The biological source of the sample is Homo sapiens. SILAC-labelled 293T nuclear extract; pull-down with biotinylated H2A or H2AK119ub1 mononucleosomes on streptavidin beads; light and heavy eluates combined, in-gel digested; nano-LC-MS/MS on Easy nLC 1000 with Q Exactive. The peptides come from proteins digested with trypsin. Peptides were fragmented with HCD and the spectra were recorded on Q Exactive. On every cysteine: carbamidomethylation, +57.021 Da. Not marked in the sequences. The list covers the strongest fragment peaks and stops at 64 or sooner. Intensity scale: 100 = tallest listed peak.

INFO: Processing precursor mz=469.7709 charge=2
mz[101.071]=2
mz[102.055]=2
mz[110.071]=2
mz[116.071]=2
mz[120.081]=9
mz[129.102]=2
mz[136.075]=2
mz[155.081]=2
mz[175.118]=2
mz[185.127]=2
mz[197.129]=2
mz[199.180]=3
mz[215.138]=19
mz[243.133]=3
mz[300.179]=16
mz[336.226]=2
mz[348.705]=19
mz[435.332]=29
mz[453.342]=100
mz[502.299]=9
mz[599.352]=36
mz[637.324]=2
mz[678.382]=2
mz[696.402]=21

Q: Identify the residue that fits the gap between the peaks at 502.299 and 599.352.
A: Here the gap is 97.053, a match for proline (P) with its residue mass of 97.053.

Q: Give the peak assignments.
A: 102.055 immonium E | 120.081 immonium F | 155.081 int(PG) | 185.127 y(1) | 215.138 a(2) | 243.133 b(2) | 300.179 y(5)++ | 348.705 y(6)++ | 502.299 y(4) | 599.352 y(5) | 696.402 y(6)

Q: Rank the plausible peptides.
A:
  IEPPGLFR[+10.0083] - 98%